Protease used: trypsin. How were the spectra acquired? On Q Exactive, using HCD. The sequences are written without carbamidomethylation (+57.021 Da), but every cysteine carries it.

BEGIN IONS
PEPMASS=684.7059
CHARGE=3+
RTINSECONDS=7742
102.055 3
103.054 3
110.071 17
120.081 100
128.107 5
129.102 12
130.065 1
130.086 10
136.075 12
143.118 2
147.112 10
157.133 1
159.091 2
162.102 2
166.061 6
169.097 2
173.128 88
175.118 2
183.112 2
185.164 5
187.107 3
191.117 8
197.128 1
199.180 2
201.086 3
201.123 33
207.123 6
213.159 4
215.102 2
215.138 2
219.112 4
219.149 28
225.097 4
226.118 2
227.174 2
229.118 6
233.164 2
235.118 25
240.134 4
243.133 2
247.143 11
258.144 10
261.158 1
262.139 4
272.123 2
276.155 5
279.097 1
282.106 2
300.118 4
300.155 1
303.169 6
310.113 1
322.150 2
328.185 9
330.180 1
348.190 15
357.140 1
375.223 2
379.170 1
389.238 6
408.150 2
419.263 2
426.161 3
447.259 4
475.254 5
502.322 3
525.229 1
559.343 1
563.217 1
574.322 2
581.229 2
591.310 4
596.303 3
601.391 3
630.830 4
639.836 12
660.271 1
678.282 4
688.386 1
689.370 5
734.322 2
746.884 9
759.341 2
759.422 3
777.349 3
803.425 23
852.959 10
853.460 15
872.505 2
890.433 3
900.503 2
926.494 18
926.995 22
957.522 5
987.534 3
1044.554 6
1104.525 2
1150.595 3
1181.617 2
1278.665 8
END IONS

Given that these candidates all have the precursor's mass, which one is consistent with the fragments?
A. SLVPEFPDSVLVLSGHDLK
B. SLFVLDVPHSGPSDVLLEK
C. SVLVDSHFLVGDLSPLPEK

B. Compare the matched b and y ions: 4 for A, 20 for B and 3 for C.

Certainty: 99%
Ion assignments:
120.081  imm(F)
173.128  a2
201.123  b2
219.149  int FV-CO
235.118  int PH
803.425  y15++
926.995  y17++ isotope
926.494  y17++
110.071  imm(H)
348.190  b3
853.460  y16++ isotope
129.102  y1-H2O
639.836  y12++
247.143  int FV
852.959  y16++
147.112  y1
258.144  y2-H2O
130.086  y1-NH3
328.185  int VLD
746.884  y14++
1278.665  y12
1044.554  y10
229.118  int LD
207.123  int PH-CO
389.238  y3
689.370  y13++
185.164  int VL-CO
475.254  int FVLD
957.522  y9
276.155  y2
591.310  y11++
447.259  b4
213.159  int VL
225.097  int HS
630.830  y12-H2O++
300.118  int PSD
502.322  y4
187.107  int DV-CO
601.391  y5
102.055  imm(E)
183.112  b2-H2O
199.180  int LL-CO
900.503  y8
233.164  int LF-CO
322.150  int PHS
243.133  int LE
215.138  int LE-CO
227.174  int LL
215.102  int DV
419.263  a4
1181.617  y11
282.106  int PSD-H2O
197.128  int VP
357.140  int GPSD
261.158  int LF
330.180  b3-H2O
379.170  int PHSG